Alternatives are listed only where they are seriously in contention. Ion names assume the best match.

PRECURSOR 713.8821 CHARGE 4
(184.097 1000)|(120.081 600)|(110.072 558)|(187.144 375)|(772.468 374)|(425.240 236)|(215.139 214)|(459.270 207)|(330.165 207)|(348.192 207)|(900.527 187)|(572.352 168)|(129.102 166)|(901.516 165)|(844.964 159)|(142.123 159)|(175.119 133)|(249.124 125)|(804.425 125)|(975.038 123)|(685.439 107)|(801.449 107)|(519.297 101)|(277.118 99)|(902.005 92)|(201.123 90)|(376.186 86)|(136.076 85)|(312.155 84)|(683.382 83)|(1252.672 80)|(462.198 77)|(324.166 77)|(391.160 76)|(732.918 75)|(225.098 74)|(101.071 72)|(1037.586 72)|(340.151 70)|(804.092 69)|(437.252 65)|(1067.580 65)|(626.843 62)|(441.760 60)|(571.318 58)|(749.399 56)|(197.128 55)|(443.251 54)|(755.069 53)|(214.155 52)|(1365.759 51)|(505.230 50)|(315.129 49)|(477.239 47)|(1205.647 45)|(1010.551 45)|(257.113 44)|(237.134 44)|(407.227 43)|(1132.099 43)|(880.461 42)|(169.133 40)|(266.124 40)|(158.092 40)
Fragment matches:
* 175.119 = y1 +R
* 459.270 = y4 +GNI
* 572.352 = y5 +L
* 685.439 = y6 +L
* 772.468 = y7 +S
* 900.527 = y8 +Q
* 1037.586 = y9 +H
* 519.297 = y9++
* 1252.672 = y11 +SQ
* 626.843 = y11++
* 1365.759 = y12 +I
* 683.382 = y12++
* 732.918 = y13++ +V
* 801.449 = y14++ +H
* 844.964 = y15++ +S
* 975.038 = y17++ +FL
* 1010.551 = y18++ +A
* 1067.580 = y19++ +N
* 1132.099 = y20++ +E
* 755.069 = y20+++
* 804.092 = y21+++ +F
* 215.139 = b2 +IT
* 443.251 = b3 +K(+100.02)
* 158.092 = y1-NH3
* 441.760 = y8-H2O++
* 197.128 = b2-H2O
* 425.240 = b3-H2O
* 187.144 = a2
* 201.123 = int. LS
* 225.098 = int. SH
* 237.134 = int. HV
* 249.124 = int. FE-CO
* 266.124 = int. QH
* 277.118 = int. FE
* 312.155 = int. TK(+100.02)-H2O
* 315.129 = int. ENA
* 324.166 = int. SHV
* 330.165 = int. TK(+100.02)
* 348.192 = int. FLS
* 376.186 = int. K(+100.02)F
* 391.160 = int. FEN
* 437.252 = int. LSHV
* 462.198 = int. FENA
* 505.230 = int. K(+100.02)FE
* 101.071 = imm. Q
* 110.072 = imm. H
* 120.081 = imm. F
* 804.425 = y21+++ M+1
Top hit: ITK(+100.02)FENAFLSHVISQHQSLLGNIR 99%
Modifications: succinylation on K3; Formula: C128H202N36O38; Monoisotopic mass: 2851.4981 Da; Explained intensity: 74%; Cleavages seen: 18 of 23; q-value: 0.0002; From protein: ATP synthase F(1) complex subunit alpha, mitochondrial (Atp5f1a, Q03265); Position in protein: 504-527; Protein's organism: Mus musculus; Precursor neutral mass: 2851.499 Da

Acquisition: Material from Mus musculus was analysed. Conditions of this sample: strain: C57BL/6; material: brain tissue; treatment: sham (saline injection); time: 3 days after surgery; extract: succinyllysine-enriched peptides. The peptides result from digestion with trypsin. Mass spectrometer: Q Exactive HF. Fragmentation method: HCD.